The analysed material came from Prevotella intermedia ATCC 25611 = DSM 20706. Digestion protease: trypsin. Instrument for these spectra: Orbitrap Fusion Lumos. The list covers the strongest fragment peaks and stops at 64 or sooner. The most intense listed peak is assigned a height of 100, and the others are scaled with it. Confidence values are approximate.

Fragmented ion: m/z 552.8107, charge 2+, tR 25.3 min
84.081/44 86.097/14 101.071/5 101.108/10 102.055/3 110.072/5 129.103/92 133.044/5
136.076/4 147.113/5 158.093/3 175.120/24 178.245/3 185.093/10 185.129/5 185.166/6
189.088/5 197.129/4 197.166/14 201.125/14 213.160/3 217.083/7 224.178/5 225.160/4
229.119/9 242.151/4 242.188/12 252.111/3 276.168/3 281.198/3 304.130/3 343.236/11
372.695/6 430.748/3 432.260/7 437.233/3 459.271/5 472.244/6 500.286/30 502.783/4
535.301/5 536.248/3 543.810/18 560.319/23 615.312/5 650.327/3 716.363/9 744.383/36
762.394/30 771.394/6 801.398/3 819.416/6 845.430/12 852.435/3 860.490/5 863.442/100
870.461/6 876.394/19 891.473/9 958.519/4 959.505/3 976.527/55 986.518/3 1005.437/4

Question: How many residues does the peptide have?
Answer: Residues: 9.

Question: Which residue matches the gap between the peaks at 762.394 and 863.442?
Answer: The gap amounts to 101.048; the matching residue is threonine (T) at residue mass 101.048.

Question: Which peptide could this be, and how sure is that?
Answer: KLTW[+15.9949]TNGLR, 90%

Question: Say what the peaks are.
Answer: 84.081 -> imm K-NH3 | 86.097 -> imm L/I | 101.108 -> a1 | 158.093 -> y1-NH3 | 175.120 -> y1 | 224.178 -> b2-H2O | 225.160 -> b2-NH3 | 242.188 -> b2 | 304.130 -> TW[+15.9949] internal | 343.236 -> b3 | 372.695 -> y6-H2O^2+ | 459.271 -> y4 | 543.810 -> prec-H2O^2+ | 560.319 -> y5 | 744.383 -> y6-H2O | 762.394 -> y6 | 845.430 -> y7-H2O | 863.442 -> y7 | 958.519 -> y8-H2O | 959.505 -> y8-NH3 | 976.527 -> y8

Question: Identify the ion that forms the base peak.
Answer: The ion observed at m/z 863.442 is y7. It represents the last 7 residues (TWTNGLR), charge 1+.

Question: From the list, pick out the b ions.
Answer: b2 and b3.

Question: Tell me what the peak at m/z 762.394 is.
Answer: m/z 762.394: y6, the last 6 residues (WTNGLR), charge 1+.

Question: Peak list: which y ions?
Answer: y1, y4, y5, y6, y7 and y8.